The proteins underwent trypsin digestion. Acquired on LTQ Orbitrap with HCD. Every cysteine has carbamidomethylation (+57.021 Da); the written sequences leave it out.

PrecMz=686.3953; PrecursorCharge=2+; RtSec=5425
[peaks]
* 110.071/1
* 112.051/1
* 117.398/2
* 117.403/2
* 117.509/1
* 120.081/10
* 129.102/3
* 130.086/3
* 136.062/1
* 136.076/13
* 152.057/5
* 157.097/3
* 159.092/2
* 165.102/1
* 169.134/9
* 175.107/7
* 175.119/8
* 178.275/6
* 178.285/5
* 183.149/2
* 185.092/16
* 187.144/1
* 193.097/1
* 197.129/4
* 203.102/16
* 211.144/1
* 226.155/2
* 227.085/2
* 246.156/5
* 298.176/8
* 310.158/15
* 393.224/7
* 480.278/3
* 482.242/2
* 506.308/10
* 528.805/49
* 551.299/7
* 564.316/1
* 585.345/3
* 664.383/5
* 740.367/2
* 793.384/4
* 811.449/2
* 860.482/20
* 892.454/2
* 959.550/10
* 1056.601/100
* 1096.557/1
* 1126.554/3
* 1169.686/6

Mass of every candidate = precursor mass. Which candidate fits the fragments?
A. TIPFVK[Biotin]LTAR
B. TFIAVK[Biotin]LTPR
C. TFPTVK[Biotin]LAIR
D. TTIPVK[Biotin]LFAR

(D)
Ion types: b and y; matched: 2 for A, 1 for B, 1 for C and 12 for D.

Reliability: 90%
Labelled peaks:
m/z 120.081: F immonium
m/z 169.134: int(PV-CO)
m/z 175.107: a(2)
m/z 175.119: y(1)
m/z 183.149: int(IP-CO)
m/z 185.092: b(2)-H2O
m/z 197.129: int(PV)
m/z 203.102: b(2)
m/z 211.144: int(IP)
m/z 246.156: y(2)
m/z 298.176: b(3)-H2O
m/z 393.224: y(3)
m/z 480.278: y(6)^2
m/z 506.308: y(4)
m/z 528.805: y(7)^2
m/z 551.299: int(PVK[Biotin])
m/z 585.345: y(8)^2
m/z 664.383: int(IPVK[Biotin])
m/z 811.449: int(PVK[Biotin]LF)
m/z 860.482: y(5)
m/z 959.550: y(6)
m/z 1056.601: y(7)
m/z 1169.686: y(8)